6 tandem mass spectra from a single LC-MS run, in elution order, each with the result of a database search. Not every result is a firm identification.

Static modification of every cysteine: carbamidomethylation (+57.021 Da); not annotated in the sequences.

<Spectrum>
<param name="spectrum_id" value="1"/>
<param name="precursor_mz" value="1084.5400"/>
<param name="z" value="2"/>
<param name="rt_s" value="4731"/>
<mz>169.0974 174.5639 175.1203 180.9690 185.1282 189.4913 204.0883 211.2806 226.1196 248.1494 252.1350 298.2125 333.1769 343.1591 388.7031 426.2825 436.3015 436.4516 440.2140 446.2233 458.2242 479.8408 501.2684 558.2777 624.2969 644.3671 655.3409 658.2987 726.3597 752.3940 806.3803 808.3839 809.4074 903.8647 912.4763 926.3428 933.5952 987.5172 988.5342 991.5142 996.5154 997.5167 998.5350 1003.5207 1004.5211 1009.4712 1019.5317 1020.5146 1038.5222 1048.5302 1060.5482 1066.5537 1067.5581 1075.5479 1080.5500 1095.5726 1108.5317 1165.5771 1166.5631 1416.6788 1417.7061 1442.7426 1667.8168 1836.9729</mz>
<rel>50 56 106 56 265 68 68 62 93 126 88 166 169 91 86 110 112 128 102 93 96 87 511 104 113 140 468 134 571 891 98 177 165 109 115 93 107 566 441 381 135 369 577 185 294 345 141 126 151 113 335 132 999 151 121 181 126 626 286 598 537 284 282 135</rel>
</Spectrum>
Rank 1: GETGPAGRPGEVGPPGPPGPAGEK (prob. 0.99)
Peak annotations: {"y8": 752.3940, "b13": 1165.5771, "b16": 1416.6788, "b8": 726.3597, "y5": 501.2684, "y7": 655.3409, "y22 2+": 991.5142, "b11": 1009.4712, "y12": 1060.5482, "y16": 1442.7426, "b19": 1667.8168, "y11": 1003.5207, "y3": 333.1769, "y9": 809.4074, "p-H2O 2+": 1075.5479, "b12": 1108.5317, "a12": 1080.5500, "y20 2+": 912.4763, "y6": 558.2777, "int PGEVG": 440.2140, "b9-NH3": 806.3803, "int GPA": 226.1196, "int GEVG": 343.1591, "int GPP": 252.1350, "int PA": 169.0974}

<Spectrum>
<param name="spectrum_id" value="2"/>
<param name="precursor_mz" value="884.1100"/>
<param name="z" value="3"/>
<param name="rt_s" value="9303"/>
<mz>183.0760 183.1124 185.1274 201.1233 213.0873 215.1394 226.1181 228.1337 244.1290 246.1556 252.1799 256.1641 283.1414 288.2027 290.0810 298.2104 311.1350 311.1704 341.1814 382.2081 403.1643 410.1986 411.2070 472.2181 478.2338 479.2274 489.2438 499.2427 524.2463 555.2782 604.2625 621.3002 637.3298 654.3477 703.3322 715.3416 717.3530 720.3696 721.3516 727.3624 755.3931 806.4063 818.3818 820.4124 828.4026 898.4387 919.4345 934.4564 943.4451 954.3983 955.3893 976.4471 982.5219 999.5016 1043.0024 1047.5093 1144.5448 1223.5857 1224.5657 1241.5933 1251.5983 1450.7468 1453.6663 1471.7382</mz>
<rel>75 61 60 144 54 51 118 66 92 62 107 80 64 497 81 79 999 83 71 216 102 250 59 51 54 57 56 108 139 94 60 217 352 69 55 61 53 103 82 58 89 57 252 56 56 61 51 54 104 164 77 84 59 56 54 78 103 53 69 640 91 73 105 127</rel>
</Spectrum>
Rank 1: Q[+0.9840]AQVNLTVVDKPDPPAGTPCASDIR (prob. 0.55); QAQVNLTVVDKPDPPAGTPCASDIR picked at isotope +1 (prob. 0.30)
Peak annotations under the best match: {"b3-H2O": 311.1350, "y12": 1241.5933, "y2": 288.2027, "b6-H2O": 637.3298, "y7": 818.3818, "b4-H2O": 410.1986, "y12 2+": 621.3002, "int TV": 201.1233, "y10 2+": 524.2463, "int PAG": 226.1181, "y14": 1453.6663, "y11": 1144.5448, "int DK": 244.1290, "y9": 976.4471, "y10": 1047.5093, "b2-H2O": 183.0760, "int DKP": 341.1814, "y12-NH3": 1224.5657, "int QV": 228.1337, "y17 2+": 898.4387, "int TV-H2O": 183.1124, "y6-H2O": 703.3322, "int PD": 213.0873, "y12-H2O": 1223.5857, "int LT": 215.1394, "y8": 919.4345}

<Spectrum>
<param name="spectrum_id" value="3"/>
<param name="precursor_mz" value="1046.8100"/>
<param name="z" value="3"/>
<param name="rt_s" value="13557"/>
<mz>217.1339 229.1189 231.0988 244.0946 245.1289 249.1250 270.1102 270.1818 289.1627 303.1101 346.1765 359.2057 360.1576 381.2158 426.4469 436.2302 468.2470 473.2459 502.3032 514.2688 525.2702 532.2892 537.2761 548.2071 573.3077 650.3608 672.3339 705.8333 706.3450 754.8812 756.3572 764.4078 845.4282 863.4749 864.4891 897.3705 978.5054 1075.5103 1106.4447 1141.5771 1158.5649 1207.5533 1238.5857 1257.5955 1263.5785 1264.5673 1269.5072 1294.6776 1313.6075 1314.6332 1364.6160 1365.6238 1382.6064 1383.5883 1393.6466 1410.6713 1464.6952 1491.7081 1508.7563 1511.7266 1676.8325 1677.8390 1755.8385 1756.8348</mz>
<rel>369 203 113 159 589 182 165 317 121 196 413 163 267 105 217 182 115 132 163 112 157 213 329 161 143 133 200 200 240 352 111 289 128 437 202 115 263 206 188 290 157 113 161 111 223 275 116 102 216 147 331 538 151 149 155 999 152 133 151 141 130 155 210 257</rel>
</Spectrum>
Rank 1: DNKDGSCTVEYIPFTPGDYDVNITFGGR picked at isotope +1 (prob. 0.90)
Peak annotations: {"y13": 1410.6713, "y8": 863.4749, "int PFT": 346.1765, "y5": 537.2761, "y10": 1141.5771, "y7": 764.4078, "y9": 978.5054, "y16 13C": 1756.8348, "y12": 1313.6075, "y16": 1755.8385, "y13 2+": 705.8333, "b10": 1106.4447, "y4": 436.2302, "int PGD": 270.1102, "y11-H2O": 1238.5857, "y13-NH3": 1393.6466, "b12": 1382.6064, "y14": 1511.7266, "y6": 650.3608, "y3": 289.1627, "b11": 1269.5072, "y14 2+": 756.3572}

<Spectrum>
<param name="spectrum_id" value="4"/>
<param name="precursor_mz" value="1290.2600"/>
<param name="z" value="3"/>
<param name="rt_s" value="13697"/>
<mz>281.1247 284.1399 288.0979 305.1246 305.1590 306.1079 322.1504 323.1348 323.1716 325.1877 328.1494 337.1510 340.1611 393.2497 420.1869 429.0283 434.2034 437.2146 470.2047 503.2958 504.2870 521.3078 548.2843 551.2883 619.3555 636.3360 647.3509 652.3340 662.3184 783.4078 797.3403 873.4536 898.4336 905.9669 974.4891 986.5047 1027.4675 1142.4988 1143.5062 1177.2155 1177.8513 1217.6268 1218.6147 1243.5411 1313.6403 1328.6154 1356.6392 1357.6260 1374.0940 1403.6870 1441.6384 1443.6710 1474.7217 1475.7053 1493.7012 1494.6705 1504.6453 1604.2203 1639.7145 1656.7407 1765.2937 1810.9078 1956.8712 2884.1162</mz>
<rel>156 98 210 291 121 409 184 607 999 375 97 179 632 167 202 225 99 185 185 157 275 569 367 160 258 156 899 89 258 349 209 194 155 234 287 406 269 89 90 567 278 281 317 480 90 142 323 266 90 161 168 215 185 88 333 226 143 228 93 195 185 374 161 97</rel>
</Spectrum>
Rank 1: NPQPPQPQVPETPWADEGGSVYHLTDEDFDQFVK picked at isotope +1 (prob. 0.85)
Peak annotations: {"int PQP": 323.1716, "int PPQPQV": 647.3509, "b3": 340.1611, "b3-NH3": 323.1348, "y4": 521.3078, "y10": 1243.5411, "b9": 986.5047, "int PQV": 325.1877, "int PQPPQ": 548.2843, "y6": 783.4078, "y12": 1493.7012, "y11": 1356.6392, "y4-NH3": 504.2870, "y8": 1027.4675, "b6": 662.3184, "b4-NH3": 420.1869, "y13": 1656.7407, "b4": 437.2146, "int PWAD": 470.2047, "b3-H2O": 322.1504, "y25 2+": 1441.6384, "y3": 393.2497, "y17": 1956.8712, "y4-H2O": 503.2958, "y5": 636.3360, "y7": 898.4336, "y23 2+": 1328.6154, "int PET": 328.1494, "y13-NH3": 1639.7145, "y9 13C": 1143.5062, "b12": 1313.6403, "y9": 1142.4988, "int PQVPET": 652.3340, "y12-H2O": 1475.7053}

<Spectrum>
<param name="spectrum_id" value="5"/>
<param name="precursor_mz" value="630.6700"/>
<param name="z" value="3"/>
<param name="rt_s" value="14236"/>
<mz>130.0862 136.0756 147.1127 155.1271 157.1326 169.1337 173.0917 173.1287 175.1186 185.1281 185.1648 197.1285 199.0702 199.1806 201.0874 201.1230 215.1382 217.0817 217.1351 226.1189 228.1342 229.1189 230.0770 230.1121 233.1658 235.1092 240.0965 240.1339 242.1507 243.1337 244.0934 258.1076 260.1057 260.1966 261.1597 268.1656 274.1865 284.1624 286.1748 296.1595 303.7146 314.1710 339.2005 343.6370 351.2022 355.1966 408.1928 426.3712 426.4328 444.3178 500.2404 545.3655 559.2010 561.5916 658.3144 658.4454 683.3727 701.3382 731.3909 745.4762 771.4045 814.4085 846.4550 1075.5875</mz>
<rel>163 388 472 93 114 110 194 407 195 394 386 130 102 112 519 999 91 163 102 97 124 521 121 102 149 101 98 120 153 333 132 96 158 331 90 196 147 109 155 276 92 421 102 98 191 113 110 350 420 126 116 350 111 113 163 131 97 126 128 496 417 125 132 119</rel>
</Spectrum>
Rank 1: EALMQQLNSESLTALLK picked at isotope +1 (prob. 0.45); EALMQQLN[+0.9840]SESLTALLK (prob. 0.40)
Peak annotations under the best match: {"b2": 201.0874, "y7": 745.4762, "y1": 147.1127, "b3": 314.1710, "y5": 545.3655, "y2": 260.1966, "b3-H2O": 296.1595, "a2": 173.0917, "y1-NH3": 130.0862, "a3": 286.1748, "y6": 658.4454, "y4": 444.3178, "b6": 701.3382, "b7": 814.4085, "y10": 1075.5875}

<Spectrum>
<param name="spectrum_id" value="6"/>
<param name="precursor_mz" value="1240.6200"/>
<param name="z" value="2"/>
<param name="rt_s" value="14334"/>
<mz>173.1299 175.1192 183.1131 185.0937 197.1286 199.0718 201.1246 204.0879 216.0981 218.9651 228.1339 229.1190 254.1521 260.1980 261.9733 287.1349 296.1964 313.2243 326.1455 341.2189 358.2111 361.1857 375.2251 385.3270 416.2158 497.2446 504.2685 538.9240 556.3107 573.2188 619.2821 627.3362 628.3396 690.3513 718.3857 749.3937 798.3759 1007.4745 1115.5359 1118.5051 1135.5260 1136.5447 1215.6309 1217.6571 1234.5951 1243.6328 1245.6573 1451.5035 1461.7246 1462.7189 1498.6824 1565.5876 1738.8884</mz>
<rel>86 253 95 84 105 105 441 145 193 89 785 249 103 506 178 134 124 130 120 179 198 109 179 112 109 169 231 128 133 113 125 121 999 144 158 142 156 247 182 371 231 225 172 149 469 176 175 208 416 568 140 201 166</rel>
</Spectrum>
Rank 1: AGVLSQADYLNLVQCETLEDLK picked at isotope +1 (prob. 0.90)
Peak annotations: {"b7 13C": 628.3396, "b3": 228.1339, "y12 13C": 1462.7189, "y2": 260.1980, "y10": 1234.5951, "y12": 1461.7246, "y9-NH3": 1118.5051, "y8": 1007.4745, "y9": 1135.5260, "y4": 504.2685, "b11-NH3": 1115.5359, "b4": 341.2189, "y3": 375.2251, "b12": 1245.6573, "a12": 1217.6571, "int SQA": 287.1349, "b6": 556.3107, "a4": 313.2243, "b7": 627.3362}

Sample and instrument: Sample organism: Homo sapiens. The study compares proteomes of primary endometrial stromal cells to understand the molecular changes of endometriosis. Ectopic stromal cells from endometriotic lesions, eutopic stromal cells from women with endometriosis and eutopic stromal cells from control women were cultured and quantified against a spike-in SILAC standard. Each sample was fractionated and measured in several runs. Sample conditions: material: eutopic endometrial stromal cells; method: SILAC spike-in standard, Q Exactive LC-MS/MS. The sample was digested using trypsin. Precursors were fragmented using HCD.